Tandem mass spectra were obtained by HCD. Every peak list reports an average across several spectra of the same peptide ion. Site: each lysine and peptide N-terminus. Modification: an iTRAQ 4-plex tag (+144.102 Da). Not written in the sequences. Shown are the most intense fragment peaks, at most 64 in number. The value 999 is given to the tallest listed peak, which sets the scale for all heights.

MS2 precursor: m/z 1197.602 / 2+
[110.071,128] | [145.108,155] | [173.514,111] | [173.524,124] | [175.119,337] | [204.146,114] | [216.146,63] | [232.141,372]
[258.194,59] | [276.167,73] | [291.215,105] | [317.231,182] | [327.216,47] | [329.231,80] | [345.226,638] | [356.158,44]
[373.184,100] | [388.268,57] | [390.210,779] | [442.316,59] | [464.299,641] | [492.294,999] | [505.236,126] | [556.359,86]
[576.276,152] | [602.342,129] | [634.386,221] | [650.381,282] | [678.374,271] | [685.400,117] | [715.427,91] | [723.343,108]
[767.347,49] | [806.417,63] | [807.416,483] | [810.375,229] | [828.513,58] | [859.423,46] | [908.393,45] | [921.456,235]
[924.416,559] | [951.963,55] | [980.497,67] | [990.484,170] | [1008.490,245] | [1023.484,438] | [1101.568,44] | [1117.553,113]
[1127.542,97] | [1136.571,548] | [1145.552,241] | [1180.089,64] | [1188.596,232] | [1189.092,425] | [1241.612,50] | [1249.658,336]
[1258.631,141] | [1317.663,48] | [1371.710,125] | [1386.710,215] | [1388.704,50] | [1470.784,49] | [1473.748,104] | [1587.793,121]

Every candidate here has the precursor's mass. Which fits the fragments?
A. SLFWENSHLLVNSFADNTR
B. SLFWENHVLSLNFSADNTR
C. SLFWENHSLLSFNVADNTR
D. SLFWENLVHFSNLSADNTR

SLFWENSHLLVNSFADNTR, listed as A.

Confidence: firm
Peak labels: 175.119 (y1), 276.167 (y2), 390.210 (y3), 505.236 (y4), 576.276 (y5), 723.343 (y6), 810.375 (y7), 924.416 (y8), 1023.484 (y9), 1136.571 (y10), 1249.658 (y11), 1386.710 (y12), 1473.748 (y13), 1587.793 (y14), 951.963 (y16 2+), 232.141 (b1), 345.226 (b2), 492.294 (b3), 678.374 (b4), 807.416 (b5), 921.456 (b6), 1008.490 (b7), 1145.552 (b8), 1258.631 (b9), 1371.710 (b10), 1470.784 (b11), 373.184 (y3-NH3), 327.216 (b2-H2O), 990.484 (b7-H2O), 1127.542 (b8-H2O), 1241.612 (b9-NH3), 204.146 (a1), 317.231 (a2), 464.299 (a3), 650.381 (a4), 980.497 (a7), 1117.553 (a8), 1188.596 (precursor-H2O 2+), 1189.092 (precursor-NH3 2+), 110.071 (H immonium), 145.108 (tag ion)